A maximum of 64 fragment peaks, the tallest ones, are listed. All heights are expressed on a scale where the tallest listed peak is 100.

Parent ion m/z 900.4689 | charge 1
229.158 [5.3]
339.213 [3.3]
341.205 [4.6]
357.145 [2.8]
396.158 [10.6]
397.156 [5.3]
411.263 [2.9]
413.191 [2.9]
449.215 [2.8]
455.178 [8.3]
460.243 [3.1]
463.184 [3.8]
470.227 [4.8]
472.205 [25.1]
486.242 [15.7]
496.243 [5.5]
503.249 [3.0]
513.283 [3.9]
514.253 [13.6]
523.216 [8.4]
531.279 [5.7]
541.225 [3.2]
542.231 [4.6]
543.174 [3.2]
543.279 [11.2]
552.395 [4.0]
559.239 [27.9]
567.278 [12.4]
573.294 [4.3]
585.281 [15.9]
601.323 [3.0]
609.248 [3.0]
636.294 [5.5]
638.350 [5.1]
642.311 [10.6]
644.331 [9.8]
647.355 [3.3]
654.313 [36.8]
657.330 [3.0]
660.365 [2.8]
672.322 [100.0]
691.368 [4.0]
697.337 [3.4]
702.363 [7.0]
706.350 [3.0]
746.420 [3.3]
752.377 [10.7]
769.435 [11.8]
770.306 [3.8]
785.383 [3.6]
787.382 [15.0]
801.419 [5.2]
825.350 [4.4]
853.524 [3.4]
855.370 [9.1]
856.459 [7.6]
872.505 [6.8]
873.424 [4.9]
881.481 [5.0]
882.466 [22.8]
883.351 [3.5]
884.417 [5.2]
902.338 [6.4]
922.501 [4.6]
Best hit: IPSDTASPL - 0.80; alternatively LSESPASLP - 0.15
Different peptides fit this precursor.
Observed mass: 899.462 Da
Identified fragments (top candidate): y2+ = 229.158 | b4+ = 413.191 | internal-PSDTA = 472.205 | b5-H2O+ = 496.243 | b5+ = 514.253 | internal-PSDTAS = 559.239 | b6-H2O+ = 567.278 | b6+ = 585.281 | a7+ = 644.331 | b7-H2O+ = 654.313 | b7+ = 672.322 | y8+ = 787.382 | parent-H2O+ = 882.466

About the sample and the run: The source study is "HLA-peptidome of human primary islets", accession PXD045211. The sample derives from Homo sapiens. Sample details: material: pancreatic islets; clinical group: non-diabetic donor; treatment: none (untreated); extract: HLA class I-bound peptides (W6/32 immunoprecipitation). No protease was used to prepare these peptides. These spectra were measured on timsTOF SCP.